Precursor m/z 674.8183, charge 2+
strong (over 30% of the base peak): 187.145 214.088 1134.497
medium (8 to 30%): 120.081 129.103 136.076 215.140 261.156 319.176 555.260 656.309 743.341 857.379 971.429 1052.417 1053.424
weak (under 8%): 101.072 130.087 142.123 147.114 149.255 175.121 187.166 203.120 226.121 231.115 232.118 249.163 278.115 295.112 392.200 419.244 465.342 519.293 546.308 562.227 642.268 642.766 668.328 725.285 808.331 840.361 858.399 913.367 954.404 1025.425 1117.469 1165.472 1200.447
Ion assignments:
* 147.114 = y(1)
* 261.156 = y(2)
* 392.200 = y(3)
* 555.260 = y(4)
* 656.309 = y(5)
* 743.341 = y(6)
* 857.379 = y(7)
* 971.429 = y(8)
* 1134.497 = y(9)
* 215.140 = b(2)
* 129.103 = y(1)-18
* 130.087 = y(1)-17
* 840.361 = y(7)-17
* 954.404 = y(8)-17
* 1117.469 = y(9)-17
* 187.145 = a(2)
* 278.115 = internal YN
* 295.112 = internal YM
* 136.076 = imm(Y)
Best match: TIYNNSTYMNK
Probability correct: 99%
Competing matches: none found
Modified residues: none; Elemental formula: C58H89N15O20S; Calculated mass: 1347.6129 Da; Protein match: histidine kinase (DEACI_2921, A0A8S0X687); Residues: 238-248; Protein's organism: Acididesulfobacillus acetoxydans; Order taken from the database: T1-I2

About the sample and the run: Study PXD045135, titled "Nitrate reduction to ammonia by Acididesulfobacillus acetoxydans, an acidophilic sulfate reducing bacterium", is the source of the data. Sample from Acididesulfobacillus acetoxydans. Experimental condition: strain: DSM 29876; material: cells; medium: anoxic basal medium with glycerol and yeast extract; time: mid-exponential phase; treatment: nitrate as electron acceptor (20 mM nitrate). The protein sample was treated with trypsin for digestion. Instrument = Orbitrap Exploris 480; fragmentation = HCD.